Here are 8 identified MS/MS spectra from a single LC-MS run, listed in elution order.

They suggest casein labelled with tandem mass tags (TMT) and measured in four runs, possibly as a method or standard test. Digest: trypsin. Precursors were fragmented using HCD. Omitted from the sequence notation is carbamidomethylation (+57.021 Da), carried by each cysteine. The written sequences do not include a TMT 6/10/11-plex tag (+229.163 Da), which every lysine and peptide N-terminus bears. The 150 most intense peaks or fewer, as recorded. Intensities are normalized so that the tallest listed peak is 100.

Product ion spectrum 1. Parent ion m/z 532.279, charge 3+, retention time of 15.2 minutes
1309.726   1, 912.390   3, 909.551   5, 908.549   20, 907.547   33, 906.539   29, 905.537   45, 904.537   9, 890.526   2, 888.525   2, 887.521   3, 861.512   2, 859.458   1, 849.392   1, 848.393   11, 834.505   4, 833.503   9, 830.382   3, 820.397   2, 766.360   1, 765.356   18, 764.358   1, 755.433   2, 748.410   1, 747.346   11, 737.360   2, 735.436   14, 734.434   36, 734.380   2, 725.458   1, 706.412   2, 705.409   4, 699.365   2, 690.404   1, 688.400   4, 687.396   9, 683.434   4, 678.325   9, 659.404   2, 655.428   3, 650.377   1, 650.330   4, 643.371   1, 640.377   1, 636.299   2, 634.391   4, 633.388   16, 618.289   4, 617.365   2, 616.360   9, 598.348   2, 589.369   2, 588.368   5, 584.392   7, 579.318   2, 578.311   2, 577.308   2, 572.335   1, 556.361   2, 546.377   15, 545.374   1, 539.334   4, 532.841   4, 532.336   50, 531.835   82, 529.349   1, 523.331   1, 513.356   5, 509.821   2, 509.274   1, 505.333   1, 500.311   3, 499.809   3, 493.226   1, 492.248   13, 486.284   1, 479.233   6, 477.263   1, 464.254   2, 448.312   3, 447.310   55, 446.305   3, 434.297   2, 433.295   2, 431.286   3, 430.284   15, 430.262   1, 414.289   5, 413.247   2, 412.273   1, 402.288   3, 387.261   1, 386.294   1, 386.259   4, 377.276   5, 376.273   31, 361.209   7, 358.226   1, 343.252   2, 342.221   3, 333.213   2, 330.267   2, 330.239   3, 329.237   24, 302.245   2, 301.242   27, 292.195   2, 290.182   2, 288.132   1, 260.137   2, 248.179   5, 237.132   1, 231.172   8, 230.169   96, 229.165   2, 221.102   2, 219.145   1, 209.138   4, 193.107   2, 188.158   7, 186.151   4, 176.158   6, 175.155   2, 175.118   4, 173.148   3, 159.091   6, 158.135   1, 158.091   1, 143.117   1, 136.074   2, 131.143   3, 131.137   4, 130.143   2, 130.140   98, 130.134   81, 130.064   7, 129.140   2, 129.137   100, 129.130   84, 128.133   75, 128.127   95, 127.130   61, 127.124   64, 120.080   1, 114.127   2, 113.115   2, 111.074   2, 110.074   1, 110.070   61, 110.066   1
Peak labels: 376.273 y1+; 447.310 y2+; 546.377 y3+; 683.434 y4+; 342.221 y4++; 361.209 b1+; 492.248 b2+; 678.325 b3+; 765.356 b4+; 912.390 b5+; 430.284 y2-NH3+; 529.349 y3-NH3+; 747.346 b4-H2O+; 848.393 b5-CH4SO+; 333.213 a1+; 464.254 a2+; 650.330 a3+; 737.360 a4+; 110.070 immonium H; 159.091 immonium W; 230.169 tag ion; 127.124 reporter ion; 127.130 reporter ion; 128.127 reporter ion; 128.133 reporter ion; 129.130 reporter ion; 129.137 reporter ion; 129.140 reporter ion; 130.134 reporter ion; 130.140 reporter ion; 130.143 reporter ion; 131.137 reporter ion; 131.143 reporter ion; 111.074 immonium H isotope; 231.172 tag ion isotope; 377.276 y1+ isotope; 431.286 y2-NH3+ isotope; 448.312 y2+ isotope; 766.360 b4+ isotope; 849.392 b5-CH4SO+ isotope
Peptide call: MMWSM[Oxidation]HVAK - 99%
Elemental formula: C65[13C]8H117N15[15N]2O16S3
Matched intensity: 62%
Cleavages seen: 8 of 8
Another precursor seems to contribute: IAVAAQNCYK (3+), giving 414.289 b2+; 513.356 b3+; 539.334 y2+; 584.392 b4+; 655.428 b5+; 699.365 y3+

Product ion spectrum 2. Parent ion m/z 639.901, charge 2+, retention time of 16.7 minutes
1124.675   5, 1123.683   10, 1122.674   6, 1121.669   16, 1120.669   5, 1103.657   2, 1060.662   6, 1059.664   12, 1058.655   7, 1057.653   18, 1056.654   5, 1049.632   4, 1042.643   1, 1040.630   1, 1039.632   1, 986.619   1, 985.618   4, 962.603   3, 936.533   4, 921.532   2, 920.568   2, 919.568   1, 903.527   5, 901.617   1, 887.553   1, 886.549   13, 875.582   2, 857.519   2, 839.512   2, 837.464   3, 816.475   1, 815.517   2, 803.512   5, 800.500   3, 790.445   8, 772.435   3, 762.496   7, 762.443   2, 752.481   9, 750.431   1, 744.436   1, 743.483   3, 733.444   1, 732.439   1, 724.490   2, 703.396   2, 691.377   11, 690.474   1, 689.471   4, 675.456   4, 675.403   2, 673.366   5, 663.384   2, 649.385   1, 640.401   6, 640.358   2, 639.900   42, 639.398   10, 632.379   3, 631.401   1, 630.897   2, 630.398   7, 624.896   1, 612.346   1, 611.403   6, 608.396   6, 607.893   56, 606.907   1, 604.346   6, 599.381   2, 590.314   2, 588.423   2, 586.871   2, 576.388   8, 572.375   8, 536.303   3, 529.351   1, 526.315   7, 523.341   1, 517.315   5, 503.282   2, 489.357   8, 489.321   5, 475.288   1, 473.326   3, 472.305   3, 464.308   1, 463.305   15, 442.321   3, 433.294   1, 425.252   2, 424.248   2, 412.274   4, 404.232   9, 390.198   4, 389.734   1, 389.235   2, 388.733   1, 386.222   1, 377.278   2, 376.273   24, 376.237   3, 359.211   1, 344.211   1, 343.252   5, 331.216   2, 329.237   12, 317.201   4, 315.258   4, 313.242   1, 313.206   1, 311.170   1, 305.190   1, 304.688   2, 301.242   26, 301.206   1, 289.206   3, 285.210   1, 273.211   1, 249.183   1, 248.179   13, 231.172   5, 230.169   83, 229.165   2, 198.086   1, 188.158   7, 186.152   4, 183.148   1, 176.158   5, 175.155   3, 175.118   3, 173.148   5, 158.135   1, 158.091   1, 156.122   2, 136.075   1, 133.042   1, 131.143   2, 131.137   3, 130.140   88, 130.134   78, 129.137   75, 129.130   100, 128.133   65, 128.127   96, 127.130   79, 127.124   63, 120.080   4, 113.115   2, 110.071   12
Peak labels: 376.273 y1+; 489.357 y2+; 588.423 y3+; 675.456 y4+; 962.603 y7+; 317.201 b1+; 404.232 b2+; 517.315 b3+; 604.346 b4+; 691.377 b5+; 790.445 b6+; 903.527 b7+; 386.222 b2-H2O+; 673.366 b5-H2O+; 772.435 b6-H2O+; 289.206 a1+; 376.237 a2+; 489.321 a3+; 663.384 a5+; 639.900 prec++; 230.169 tag ion; 127.124 reporter ion; 127.130 reporter ion; 128.127 reporter ion; 128.133 reporter ion; 129.130 reporter ion; 129.137 reporter ion; 130.134 reporter ion; 130.140 reporter ion; 131.137 reporter ion; 131.143 reporter ion; 231.172 tag ion isotope; 377.278 y1+ isotope; 640.401 prec++ isotope
Peptide call: SSISSVLK - 99%
Elemental formula: C51[13C]8H105N11[15N]2O17
Matched intensity: 64%
Cleavages seen: 7 of 7

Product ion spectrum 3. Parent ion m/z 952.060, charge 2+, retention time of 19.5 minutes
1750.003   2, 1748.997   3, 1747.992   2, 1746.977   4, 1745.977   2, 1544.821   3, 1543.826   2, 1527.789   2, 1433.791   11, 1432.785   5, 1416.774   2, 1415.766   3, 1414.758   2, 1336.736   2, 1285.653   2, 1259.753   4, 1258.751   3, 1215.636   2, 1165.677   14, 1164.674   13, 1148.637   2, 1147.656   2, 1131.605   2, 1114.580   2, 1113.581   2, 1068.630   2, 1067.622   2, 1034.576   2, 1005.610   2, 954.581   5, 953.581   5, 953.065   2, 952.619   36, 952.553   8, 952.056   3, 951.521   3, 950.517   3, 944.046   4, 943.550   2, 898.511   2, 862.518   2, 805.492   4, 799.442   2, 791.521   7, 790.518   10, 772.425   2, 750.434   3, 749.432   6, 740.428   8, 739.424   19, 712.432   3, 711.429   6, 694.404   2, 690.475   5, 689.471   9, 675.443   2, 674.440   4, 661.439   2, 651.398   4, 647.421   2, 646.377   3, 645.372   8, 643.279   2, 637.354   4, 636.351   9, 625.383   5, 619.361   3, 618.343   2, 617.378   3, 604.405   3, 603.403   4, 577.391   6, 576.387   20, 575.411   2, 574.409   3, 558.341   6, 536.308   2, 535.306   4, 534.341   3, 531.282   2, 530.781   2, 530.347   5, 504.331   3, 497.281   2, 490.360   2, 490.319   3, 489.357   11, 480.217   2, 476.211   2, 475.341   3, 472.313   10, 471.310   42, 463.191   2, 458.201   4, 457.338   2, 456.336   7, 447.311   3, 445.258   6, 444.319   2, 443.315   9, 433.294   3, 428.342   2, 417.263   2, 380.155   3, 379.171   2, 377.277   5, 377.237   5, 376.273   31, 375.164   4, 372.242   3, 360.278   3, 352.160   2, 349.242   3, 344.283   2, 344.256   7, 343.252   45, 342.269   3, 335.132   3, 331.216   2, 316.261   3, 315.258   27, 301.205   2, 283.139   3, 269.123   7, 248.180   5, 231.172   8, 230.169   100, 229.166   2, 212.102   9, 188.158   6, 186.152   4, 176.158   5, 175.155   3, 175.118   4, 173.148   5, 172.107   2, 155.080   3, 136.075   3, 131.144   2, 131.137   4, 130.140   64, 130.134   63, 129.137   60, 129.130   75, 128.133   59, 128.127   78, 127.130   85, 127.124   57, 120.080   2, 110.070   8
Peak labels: 376.273 y1+; 447.311 y2+; 534.341 y3+; 647.421 y4+; 805.492 y6+; 1005.610 y8+; 1258.751 y11+; 331.216 b1+; 445.258 b2+; 558.341 b3+; 645.372 b4+; 799.442 b6+; 898.511 b7+; 417.263 a2+; 530.347 a3+; 617.378 a4+; 943.550 prec-NH3++; 952.056 prec++; 230.169 tag ion; 127.124 reporter ion; 127.130 reporter ion; 128.127 reporter ion; 128.133 reporter ion; 129.130 reporter ion; 129.137 reporter ion; 130.134 reporter ion; 130.140 reporter ion; 131.137 reporter ion; 131.144 reporter ion; 231.172 tag ion isotope; 377.277 y1+ isotope; 646.377 b4+ isotope; 944.046 prec-NH3++ isotope; 1259.753 y11+ isotope
Peptide call: TNLSPGVTVSALSAK - 90%
Elemental formula: C78[13C]8H149N19[15N]2O26
Matched intensity: 55%
Cleavages seen: 11 of 14

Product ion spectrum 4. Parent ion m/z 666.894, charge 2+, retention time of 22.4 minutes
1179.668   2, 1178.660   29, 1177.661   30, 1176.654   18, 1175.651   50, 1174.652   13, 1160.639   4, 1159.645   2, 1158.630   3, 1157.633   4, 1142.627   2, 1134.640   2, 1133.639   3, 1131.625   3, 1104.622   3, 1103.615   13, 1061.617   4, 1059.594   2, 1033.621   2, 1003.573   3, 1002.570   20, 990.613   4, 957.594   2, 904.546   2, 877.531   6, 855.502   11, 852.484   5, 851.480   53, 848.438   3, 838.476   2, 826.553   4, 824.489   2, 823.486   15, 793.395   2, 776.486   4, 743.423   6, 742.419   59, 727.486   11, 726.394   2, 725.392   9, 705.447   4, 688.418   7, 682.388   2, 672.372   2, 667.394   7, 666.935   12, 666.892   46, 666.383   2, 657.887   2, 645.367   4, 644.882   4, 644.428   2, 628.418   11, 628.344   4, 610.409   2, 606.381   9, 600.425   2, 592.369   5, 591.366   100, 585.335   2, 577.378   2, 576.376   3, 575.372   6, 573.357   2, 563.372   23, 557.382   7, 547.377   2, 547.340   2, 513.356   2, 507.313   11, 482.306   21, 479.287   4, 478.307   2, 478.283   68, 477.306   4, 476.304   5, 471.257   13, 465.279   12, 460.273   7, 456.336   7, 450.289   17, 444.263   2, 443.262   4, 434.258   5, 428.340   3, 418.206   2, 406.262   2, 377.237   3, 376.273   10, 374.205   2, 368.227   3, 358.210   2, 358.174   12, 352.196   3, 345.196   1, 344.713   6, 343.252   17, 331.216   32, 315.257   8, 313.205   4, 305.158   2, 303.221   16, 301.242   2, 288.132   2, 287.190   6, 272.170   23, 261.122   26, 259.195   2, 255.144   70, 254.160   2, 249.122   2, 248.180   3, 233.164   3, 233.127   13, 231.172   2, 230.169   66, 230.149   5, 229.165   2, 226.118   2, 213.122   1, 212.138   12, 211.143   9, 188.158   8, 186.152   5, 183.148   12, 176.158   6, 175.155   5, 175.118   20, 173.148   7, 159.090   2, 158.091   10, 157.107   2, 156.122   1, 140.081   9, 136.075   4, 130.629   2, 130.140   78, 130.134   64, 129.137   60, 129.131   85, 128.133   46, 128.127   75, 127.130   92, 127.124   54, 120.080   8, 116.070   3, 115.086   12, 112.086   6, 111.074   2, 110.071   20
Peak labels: 175.118 y1+; 272.170 y2+; 482.306 y4+; 645.367 y5+; 742.419 y6+; 855.502 y7+; 1002.570 y8+; 331.216 b1+; 478.283 b2+; 591.366 b3+; 688.418 b4+; 851.480 b5+; 1061.617 b7+; 157.107 y1-H2O+; 158.091 y1-NH3+; 254.160 y2-H2O+; 255.144 y2-NH3+; 368.227 y3-NH3+; 465.279 y4-NH3+; 628.344 y5-NH3+; 725.392 y6-NH3+; 838.476 y7-NH3+; 460.273 b2-H2O+; 573.357 b3-H2O+; 303.221 a1+; 450.289 a2+; 563.372 a3+; 823.486 a5+; 1033.621 a7+; 657.887 prec-H2O++; 666.892 prec++; 183.148 internal-IP-CO; 211.143 internal-IP; 233.127 internal-PY-CO; 261.122 internal-PY; 358.174 internal-PYP; 358.210 internal-FIP; 374.205 internal-IPY; 471.257 internal-IPYP; 112.086 immonium R-NH3; 120.080 immonium F; 136.075 immonium Y; 230.169 tag ion; 127.124 reporter ion; 127.130 reporter ion; 128.127 reporter ion; 128.133 reporter ion; 129.131 reporter ion; 129.137 reporter ion; 130.134 reporter ion; 130.140 reporter ion; 231.172 tag ion isotope; 479.287 b2+ isotope; 592.369 b3+ isotope; 667.394 prec++ isotope; 726.394 y6-NH3+ isotope; 743.423 y6+ isotope; 824.489 a5+ isotope; 852.484 b5+ isotope; 1003.573 y8+ isotope
Peptide call: TFIPYPLPR - 99%
Elemental formula: C63[13C]4H102N13[15N]O14
Matched intensity: 73%
Cleavages seen: 7 of 8

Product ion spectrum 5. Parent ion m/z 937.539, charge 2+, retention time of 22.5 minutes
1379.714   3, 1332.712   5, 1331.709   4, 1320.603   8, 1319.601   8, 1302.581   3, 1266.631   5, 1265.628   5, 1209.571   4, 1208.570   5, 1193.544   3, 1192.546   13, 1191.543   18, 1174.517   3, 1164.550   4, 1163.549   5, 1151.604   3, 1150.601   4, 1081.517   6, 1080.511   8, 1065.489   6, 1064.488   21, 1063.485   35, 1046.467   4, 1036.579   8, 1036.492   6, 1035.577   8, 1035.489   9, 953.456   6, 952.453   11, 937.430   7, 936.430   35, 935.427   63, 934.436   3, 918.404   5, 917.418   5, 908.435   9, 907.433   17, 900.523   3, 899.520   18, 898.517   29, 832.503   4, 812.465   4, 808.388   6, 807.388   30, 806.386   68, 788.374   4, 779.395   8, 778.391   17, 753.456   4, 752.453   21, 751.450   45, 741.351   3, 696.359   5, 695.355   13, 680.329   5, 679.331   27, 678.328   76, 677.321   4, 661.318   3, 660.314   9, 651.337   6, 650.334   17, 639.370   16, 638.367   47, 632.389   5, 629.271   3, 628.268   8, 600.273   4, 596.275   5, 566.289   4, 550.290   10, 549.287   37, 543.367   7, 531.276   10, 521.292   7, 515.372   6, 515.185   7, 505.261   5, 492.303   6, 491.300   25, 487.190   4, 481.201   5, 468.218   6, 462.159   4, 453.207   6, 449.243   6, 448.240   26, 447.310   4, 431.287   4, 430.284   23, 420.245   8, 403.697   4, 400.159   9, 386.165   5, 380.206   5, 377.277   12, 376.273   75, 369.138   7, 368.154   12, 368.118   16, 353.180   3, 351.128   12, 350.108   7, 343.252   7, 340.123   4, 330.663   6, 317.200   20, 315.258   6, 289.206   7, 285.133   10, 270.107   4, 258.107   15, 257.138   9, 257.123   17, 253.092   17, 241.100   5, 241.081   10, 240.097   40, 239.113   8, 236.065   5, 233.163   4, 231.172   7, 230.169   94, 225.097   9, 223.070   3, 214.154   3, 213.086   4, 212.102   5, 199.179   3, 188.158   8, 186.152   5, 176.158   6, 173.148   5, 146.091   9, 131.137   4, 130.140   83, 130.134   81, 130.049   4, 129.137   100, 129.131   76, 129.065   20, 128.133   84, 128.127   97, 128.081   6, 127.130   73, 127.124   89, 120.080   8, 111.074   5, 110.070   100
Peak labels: 376.273 y1+; 447.310 y2+; 632.389 y4+; 832.503 y6+; 1331.709 y11+; 343.252 b1+; 430.284 b2+; 543.367 b3+; 812.465 b6+; 315.258 a1+; 515.372 a3+; 230.169 tag ion; 127.124 reporter ion; 127.130 reporter ion; 128.127 reporter ion; 128.133 reporter ion; 129.131 reporter ion; 129.137 reporter ion; 130.134 reporter ion; 130.140 reporter ion; 131.137 reporter ion; 231.172 tag ion isotope; 377.277 y1+ isotope; 431.287 b2+ isotope; 1332.712 y11+ isotope
Peptide call: ISIPGDMVSINAAK - 90%
Elemental formula: C77[13C]8H146N18[15N]2O24S
Matched intensity: 39%
Cleavages seen: 8 of 13

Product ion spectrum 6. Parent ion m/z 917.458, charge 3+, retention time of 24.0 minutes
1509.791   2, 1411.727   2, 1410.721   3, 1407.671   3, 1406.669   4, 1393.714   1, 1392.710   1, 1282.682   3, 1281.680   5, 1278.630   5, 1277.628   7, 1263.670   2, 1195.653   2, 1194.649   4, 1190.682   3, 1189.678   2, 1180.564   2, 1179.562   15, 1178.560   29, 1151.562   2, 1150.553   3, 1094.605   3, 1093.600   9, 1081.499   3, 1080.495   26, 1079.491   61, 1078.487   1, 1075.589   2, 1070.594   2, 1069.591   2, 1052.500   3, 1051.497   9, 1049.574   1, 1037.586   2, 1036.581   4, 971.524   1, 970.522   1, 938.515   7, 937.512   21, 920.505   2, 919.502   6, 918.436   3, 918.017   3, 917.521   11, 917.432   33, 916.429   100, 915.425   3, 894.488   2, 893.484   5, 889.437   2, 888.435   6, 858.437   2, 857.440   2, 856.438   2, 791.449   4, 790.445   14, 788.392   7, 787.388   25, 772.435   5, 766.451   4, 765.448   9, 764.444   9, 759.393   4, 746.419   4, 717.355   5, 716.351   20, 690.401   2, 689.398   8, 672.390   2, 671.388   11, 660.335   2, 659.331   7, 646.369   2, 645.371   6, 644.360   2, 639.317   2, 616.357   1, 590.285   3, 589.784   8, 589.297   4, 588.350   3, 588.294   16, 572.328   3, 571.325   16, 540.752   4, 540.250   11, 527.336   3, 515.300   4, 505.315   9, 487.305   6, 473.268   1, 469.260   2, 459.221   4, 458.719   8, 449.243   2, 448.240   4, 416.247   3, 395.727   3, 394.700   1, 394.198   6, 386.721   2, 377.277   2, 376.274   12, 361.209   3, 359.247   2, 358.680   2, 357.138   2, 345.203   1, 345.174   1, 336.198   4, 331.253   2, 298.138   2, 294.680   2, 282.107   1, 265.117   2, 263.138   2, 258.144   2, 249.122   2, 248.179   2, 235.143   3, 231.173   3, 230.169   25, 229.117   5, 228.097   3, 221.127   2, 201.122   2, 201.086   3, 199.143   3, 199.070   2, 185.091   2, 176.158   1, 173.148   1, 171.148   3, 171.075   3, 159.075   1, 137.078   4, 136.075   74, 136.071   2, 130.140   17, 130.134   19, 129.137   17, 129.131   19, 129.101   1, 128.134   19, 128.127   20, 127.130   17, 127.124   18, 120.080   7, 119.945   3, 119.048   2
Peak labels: 376.274 y1+; 790.445 y5+; 395.727 y5++; 473.268 b2+; 588.294 b3+; 716.351 b4+; 787.388 b5+; 888.435 b6+; 1051.497 b7+; 359.247 y1-NH3+; 772.435 y5-H2O+; 386.721 y5-H2O++; 759.393 a5+; 120.080 immonium F; 136.075 immonium Y; 127.124 reporter ion; 127.130 reporter ion; 128.127 reporter ion; 128.134 reporter ion; 129.131 reporter ion; 129.137 reporter ion; 130.134 reporter ion; 130.140 reporter ion; 137.078 immonium Y isotope; 377.277 y1+ isotope; 589.297 b3+ isotope; 717.355 b4+ isotope; 788.392 b5+ isotope; 791.449 y5+ isotope; 889.437 b6+ isotope; 1052.500 b7+ isotope
Peptide call: ENDQATYFSSVFLQTPEGMK - 90%
Elemental formula: C117[13C]8H190N26[15N]2O39S
Matched intensity: 35%
Cleavages seen: 8 of 19

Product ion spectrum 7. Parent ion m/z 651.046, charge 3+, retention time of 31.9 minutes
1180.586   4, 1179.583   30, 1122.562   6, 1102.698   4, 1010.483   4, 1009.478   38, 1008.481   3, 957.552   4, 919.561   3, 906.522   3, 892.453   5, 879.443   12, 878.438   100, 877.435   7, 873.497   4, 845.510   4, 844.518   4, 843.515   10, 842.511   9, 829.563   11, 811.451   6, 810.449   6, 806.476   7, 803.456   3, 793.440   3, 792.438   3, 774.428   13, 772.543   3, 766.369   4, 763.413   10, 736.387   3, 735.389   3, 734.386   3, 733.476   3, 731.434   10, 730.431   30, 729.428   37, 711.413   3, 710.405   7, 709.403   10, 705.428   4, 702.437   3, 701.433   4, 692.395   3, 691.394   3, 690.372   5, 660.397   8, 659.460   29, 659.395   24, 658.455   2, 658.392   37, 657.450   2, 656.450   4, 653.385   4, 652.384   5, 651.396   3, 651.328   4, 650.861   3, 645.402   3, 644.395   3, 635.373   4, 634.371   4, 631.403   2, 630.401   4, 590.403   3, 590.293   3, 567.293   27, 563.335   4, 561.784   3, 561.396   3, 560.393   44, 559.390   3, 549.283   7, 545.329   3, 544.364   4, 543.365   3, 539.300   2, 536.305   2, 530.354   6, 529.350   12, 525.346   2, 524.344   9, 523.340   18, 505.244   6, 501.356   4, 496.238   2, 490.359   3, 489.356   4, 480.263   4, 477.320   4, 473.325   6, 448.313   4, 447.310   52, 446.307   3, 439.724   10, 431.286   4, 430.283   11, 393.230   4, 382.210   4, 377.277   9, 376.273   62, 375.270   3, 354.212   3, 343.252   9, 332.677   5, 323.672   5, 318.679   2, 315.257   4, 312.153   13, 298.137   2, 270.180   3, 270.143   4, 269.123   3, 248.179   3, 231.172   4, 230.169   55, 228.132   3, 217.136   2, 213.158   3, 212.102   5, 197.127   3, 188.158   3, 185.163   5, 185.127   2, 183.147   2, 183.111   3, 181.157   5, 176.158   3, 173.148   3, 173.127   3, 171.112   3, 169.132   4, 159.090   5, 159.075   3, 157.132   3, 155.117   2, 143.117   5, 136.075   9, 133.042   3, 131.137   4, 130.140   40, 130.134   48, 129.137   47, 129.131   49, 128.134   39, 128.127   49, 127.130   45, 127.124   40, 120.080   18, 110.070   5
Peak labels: 376.273 y1+; 447.310 y2+; 560.393 y3+; 659.460 y4+; 772.543 y5+; 829.563 y6+; 644.395 y10++; 393.230 b1+; 480.263 b2+; 567.293 b3+; 763.413 b5+; 878.438 b6+; 1009.478 b7+; 1122.562 b8+; 1179.583 b9+; 430.283 y2-NH3+; 543.365 y3-NH3+; 549.283 b3-H2O+; 539.300 a3+; 143.117 internal-LG-CO; 157.132 internal-LA-CO; 169.132 internal-PV-CO; 171.112 internal-LG; 185.127 internal-LA; 185.163 internal-IV-CO; 197.127 internal-PV; 213.158 internal-IV; 270.180 internal-GIV; 312.153 internal-PVD; 136.075 immonium Y; 230.169 tag ion; 127.124 reporter ion; 127.130 reporter ion; 128.127 reporter ion; 128.134 reporter ion; 129.131 reporter ion; 129.137 reporter ion; 130.134 reporter ion; 130.140 reporter ion; 131.137 reporter ion; 231.172 tag ion isotope; 377.277 y1+ isotope; 431.286 y2-NH3+ isotope; 448.313 y2+ isotope; 561.396 y3+ isotope; 879.443 b6+ isotope; 1010.483 b7+ isotope; 1180.586 b9+ isotope
Peptide call: YSSPVDMLGIVLAK - 99%
Elemental formula: C84[13C]8H153N17[15N]2O24S
Matched intensity: 63%
Cleavages seen: 13 of 13

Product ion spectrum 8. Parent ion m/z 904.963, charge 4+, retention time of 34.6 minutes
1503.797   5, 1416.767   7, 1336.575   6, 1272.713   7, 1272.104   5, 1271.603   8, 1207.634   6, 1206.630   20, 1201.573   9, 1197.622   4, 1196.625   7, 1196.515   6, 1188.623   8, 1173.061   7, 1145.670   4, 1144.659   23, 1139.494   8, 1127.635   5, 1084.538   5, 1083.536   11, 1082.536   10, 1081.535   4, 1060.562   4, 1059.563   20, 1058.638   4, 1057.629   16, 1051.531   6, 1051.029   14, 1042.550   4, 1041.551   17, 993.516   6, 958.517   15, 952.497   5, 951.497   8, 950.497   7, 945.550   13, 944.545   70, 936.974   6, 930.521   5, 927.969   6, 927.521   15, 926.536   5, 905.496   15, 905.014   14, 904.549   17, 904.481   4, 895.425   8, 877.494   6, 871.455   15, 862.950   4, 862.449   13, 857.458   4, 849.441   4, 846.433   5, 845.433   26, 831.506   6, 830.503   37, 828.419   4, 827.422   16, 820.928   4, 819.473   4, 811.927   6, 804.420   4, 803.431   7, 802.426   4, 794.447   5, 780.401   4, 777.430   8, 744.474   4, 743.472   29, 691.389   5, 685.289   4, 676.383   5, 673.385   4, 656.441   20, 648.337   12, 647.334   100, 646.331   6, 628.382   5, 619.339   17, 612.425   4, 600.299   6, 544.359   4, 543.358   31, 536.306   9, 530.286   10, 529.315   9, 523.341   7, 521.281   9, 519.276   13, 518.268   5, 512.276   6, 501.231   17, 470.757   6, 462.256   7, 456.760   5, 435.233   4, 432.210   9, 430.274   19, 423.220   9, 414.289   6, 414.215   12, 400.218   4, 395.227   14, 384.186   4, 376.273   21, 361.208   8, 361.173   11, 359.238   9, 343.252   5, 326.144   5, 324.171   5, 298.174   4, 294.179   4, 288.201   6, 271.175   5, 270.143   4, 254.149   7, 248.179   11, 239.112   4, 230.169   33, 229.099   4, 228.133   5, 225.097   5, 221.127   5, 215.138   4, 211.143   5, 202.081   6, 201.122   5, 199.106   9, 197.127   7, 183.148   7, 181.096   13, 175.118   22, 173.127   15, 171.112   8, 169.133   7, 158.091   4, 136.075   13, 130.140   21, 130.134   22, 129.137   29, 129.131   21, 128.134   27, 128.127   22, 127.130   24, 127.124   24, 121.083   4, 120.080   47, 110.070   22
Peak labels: 175.118 y1+; 288.201 y2+; 359.238 y3+; 430.274 y4+; 543.358 y5+; 656.441 y6+; 743.472 y7+; 830.503 y8+; 944.545 y9+; 1057.629 y10+; 529.315 y10++; 1144.659 y11+; 1272.713 y13+; 361.208 b1+; 462.256 b2+; 519.276 b3+; 647.334 b4+; 845.433 b6+; 958.517 b7+; 1059.563 b8+; 1206.630 b9+; 1416.767 b11+; 1503.797 b12+; 820.928 b13++; 871.455 b14++; 936.974 b15++; 993.516 b16++; 1051.029 b17++; 1173.061 b19++; 1201.573 b20++; 158.091 y1-NH3+; 271.175 y2-NH3+; 926.536 y9-H2O+; 927.521 y9-NH3+; 1127.635 y11-NH3+; 827.422 b6-H2O+; 1041.551 b8-H2O+; 1188.623 b9-H2O+; 811.927 b13-H2O++; 862.449 b14-H2O++; 927.969 b15-H2O++; 1271.603 b22-H2O++; 619.339 a4+; 930.521 a7+; 171.112 internal-PT-CO; 173.127 internal-IS-CO; 181.096 internal-PT-H2O; 183.148 internal-PI-CO; 197.127 internal-TI-H2O; 199.106 internal-PT; 201.122 internal-IS; 202.081 internal-NS; 211.143 internal-PI; 215.138 internal-TI; 225.097 internal-SH; 228.133 internal-LN; 239.112 internal-HT; 298.174 internal-PIS; 326.144 internal-SHT; 384.186 internal-TGQP; 435.233 internal-PISH; 110.070 immonium H; 120.080 immonium F; 230.169 tag ion; 127.124 reporter ion; 127.130 reporter ion; 128.127 reporter ion; 128.134 reporter ion; 129.131 reporter ion; 129.137 reporter ion; 130.134 reporter ion; 130.140 reporter ion; 121.083 immonium F isotope; 544.359 y5+ isotope; 648.337 b4+ isotope; 744.474 y7+ isotope; 828.419 b6-H2O+ isotope; 831.506 y8+ isotope; 846.433 b6+ isotope; 862.950 b14-H2O++ isotope; 945.550 y9+ isotope; 1042.550 b8-H2O+ isotope; 1051.531 b17++ isotope; 1058.638 y10+ isotope; 1060.562 b8+ isotope; 1145.670 y11+ isotope; 1207.634 b9+ isotope; 1272.104 b22-H2O++ isotope
Peptide call: MTGQPTITFPISHTMLDEDGASLNSSILAALR - 99%
Elemental formula: C154[13C]4H259N40[15N]O51S2
Matched intensity: 73%
Cleavages seen: 28 of 31